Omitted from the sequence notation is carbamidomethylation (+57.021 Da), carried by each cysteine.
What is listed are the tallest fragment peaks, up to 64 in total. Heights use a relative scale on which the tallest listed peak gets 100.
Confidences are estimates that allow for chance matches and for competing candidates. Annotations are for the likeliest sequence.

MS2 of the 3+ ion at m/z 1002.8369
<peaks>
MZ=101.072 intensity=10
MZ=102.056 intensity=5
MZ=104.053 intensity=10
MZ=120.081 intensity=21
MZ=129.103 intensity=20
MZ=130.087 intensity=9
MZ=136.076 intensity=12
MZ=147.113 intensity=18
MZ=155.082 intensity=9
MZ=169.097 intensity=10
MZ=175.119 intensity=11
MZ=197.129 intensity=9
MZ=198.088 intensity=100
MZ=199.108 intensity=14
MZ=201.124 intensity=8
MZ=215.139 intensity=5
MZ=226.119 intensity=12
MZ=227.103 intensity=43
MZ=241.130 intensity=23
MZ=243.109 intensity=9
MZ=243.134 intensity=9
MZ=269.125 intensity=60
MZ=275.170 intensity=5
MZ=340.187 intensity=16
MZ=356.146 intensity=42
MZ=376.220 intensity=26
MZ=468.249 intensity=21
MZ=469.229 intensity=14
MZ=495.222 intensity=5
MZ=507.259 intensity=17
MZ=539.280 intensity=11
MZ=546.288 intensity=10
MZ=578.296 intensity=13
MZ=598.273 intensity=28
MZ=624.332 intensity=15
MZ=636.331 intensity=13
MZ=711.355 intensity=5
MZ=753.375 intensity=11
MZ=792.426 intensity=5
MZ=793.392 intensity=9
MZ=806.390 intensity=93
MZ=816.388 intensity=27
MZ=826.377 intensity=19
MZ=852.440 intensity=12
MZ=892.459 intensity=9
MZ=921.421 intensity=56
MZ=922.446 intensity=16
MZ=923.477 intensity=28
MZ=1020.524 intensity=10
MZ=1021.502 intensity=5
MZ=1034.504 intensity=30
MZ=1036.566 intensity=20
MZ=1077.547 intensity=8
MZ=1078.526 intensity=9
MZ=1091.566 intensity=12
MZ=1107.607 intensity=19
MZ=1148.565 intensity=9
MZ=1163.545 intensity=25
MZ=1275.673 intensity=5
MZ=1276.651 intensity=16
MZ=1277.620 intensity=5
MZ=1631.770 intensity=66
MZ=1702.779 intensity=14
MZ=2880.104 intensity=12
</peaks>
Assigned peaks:
  147.113 y1
  275.170 y2
  376.220 y3
  507.259 y4
  578.296 y5
  806.390 y7
  921.421 y8
  1034.504 y9
  1163.545 y10
  1631.770 y14
  816.388 y14++
  198.088 b2
  269.125 b3
  495.222 b5
  793.392 b8
  892.459 b9
  1021.502 b10
  129.103 y1-H2O
  130.087 y1-NH3
  241.130 a3
  169.097 int PA
  199.108 int PE-CO
  215.139 int EL-CO
  227.103 int PE
  243.134 int EL
  340.187 int PEL
  356.146 int PEE
  468.249 int PELQ
  469.229 int PEEL
  598.273 int PEELE
  711.355 int PEELEL
  101.072 imm(Q)
  102.056 imm(E)
  104.053 imm(M)
Assignment: [+43.0058]-GPAPELQGVEVALAPEELELDPMAMTQK 0.99
Calculated monoisotopic mass: 3005.4726 Da | Bond coverage: 16 of 27 | From protein: Splicing factor 3B subunit 2 (SF3B2, Q13435) | Organism: Homo sapiens

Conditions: The specimen is from Homo sapiens. Sample details: material: cell line; strain: IGROV1CP. enzyme=trypsin. Fragmentation = HCD.